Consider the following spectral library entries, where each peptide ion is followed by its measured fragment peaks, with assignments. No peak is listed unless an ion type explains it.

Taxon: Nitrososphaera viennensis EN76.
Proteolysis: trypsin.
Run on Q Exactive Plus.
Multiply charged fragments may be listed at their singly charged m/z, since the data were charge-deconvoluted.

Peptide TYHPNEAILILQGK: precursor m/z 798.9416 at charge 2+
110.07	89	imm. H
129.10	22	y(1)-H2O
136.08	6	imm. Y
147.11	5	y(1)
186.13	4	y(2)-H2O
204.13	33	y(2)
235.12	6	internal-HP
237.12	9	a(2)
314.18	4	y(3)-H2O
315.17	17	y(3)-NH3
332.19	14	y(3)
341.15	5	internal-PNE
384.17	18	b(3)-H2O
402.18	100	b(3)
445.28	25	y(4)
525.27	8	internal-PNEAI
558.36	6	y(5)
638.35	16	internal-PNEAIL
666.89	4	y(12)²⁺
671.44	5	y(6)
926.44	12	b(8)
1039.53	29	b(9)
1152.60	14	b(10)
1195.71	80	y(11)
1596.87	29	p
Conf.: 0.99

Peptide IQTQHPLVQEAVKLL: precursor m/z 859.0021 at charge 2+
242.15	52	b(2)
373.28	49	y(3)
412.29	70	internal-AVKL
580.32	27	a(5)
587.81	22	b(10)²⁺
608.32	39	b(5)
623.33	22	b(11)²⁺
793.45	29	b(14)²⁺
917.52	34	b(8)
1109.70	37	y(10)
1174.63	29	b(10)
1245.66	53	b(11)
1344.73	100	b(12)
Conf.: 0.99